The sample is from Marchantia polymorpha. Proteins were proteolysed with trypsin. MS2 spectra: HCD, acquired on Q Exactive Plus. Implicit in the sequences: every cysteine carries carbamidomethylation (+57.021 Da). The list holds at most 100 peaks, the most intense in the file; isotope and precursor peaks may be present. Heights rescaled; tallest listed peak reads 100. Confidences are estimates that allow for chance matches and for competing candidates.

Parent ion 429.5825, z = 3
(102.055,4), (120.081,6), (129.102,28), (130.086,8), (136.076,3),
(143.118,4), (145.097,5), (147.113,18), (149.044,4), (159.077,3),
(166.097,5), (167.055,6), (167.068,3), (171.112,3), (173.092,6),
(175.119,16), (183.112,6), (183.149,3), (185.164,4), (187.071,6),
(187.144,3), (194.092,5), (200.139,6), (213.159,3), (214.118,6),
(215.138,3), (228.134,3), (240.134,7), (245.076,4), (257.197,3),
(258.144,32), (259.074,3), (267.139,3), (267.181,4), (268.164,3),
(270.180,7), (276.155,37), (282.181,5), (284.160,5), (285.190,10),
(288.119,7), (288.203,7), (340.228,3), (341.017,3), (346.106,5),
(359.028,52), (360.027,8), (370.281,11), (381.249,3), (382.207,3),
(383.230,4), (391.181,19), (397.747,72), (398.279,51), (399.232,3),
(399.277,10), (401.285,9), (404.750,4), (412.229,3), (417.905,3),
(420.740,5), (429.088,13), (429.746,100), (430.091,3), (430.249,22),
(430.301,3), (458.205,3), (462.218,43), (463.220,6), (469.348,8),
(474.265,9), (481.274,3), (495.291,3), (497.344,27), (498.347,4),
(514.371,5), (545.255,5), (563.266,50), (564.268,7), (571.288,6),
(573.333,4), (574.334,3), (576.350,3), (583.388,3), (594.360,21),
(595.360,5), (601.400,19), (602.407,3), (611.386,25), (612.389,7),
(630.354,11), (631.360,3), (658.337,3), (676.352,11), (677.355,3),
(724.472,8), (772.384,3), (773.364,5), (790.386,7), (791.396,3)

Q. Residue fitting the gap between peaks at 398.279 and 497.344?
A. Measured gap 99.065 versus residue mass 99.068: a match to valine (V).

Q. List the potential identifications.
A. KGVIVNLTADEK
Probability: 99%

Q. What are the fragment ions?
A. 102.055 (E immonium), 129.102 (y1-H2O), 130.086 (y1-NH3), 145.097 (TA-CO internal), 147.113 (y1), 159.077 (AD-CO internal), 173.092 (TA internal), 185.164 (VI-CO internal), 187.071 (AD internal), 187.144 (LT-CO internal), 200.139 (NL-CO internal), 213.159 (VI internal), 214.118 (VN internal), 215.138 (LT internal), 228.134 (NL internal), 245.076 (DE internal), 257.197 (a3), 258.144 (y2-H2O), 267.181 (b3-H2O), 268.164 (b3-NH3), 270.180 (GVI internal), 276.155 (y2), 285.190 (b3), 288.119 (TAD internal), 370.281 (a4), 381.249 (b4-NH3), 391.181 (y3), 398.279 (b4), 404.750 (b8-NH3²⁺), 462.218 (y4), 463.220 (y4 13C), 469.348 (a5), 497.344 (b5), 498.347 (b5 13C), 545.255 (y5-H2O), 563.266 (y5), 564.268 (y5 13C), 583.388 (a6), 594.360 (b6-NH3), 595.360 (b6-NH3 13C), 611.386 (b6), 612.389 (b6 13C), 658.337 (y6-H2O), 676.352 (y6), 677.355 (y6 13C), 724.472 (b7), 772.384 (y7-H2O), 773.364 (y7-NH3), 790.386 (y7), 791.396 (y7 13C)